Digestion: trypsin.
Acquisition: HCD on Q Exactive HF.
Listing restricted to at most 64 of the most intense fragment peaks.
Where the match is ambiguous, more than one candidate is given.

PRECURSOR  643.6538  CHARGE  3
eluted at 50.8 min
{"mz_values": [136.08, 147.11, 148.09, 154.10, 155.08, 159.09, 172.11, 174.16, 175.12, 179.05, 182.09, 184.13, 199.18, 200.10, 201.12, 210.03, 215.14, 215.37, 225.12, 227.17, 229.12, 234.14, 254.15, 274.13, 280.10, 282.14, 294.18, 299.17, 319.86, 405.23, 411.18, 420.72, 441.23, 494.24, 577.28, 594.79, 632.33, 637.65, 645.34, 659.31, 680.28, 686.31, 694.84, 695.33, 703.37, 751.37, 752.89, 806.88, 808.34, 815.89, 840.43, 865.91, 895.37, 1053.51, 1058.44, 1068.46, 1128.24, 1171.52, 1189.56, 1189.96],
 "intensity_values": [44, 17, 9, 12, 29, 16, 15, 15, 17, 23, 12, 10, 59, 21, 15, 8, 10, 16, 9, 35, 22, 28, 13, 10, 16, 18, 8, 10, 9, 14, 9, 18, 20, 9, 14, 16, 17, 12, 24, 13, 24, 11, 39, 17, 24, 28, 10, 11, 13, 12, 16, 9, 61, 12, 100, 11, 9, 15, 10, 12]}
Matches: {"QAVELAESNFHAAANAASK": "99%"}
Mods: none; Molecular formula: C82H129N25O29; Theoretical neutral mass: 1927.9388 Da; Mass error: +0.4 ppm; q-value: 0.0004
Annotation:
y14 2+	694.84
y2	234.14
y15 2+	751.37
y8	703.37
b2	200.10
b3-NH3	282.14
y9 2+	420.72
y1	147.11
y7	632.33
y12 2+	594.79
y9	840.43
a2	172.11
y13 2+	659.31
y16 2+	815.89
precursor-H2O 3+	637.65
b2-H2O	182.09
y16-H2O 2+	806.88
y14-NH3 2+	686.31
b3	299.17
y10 2+	494.24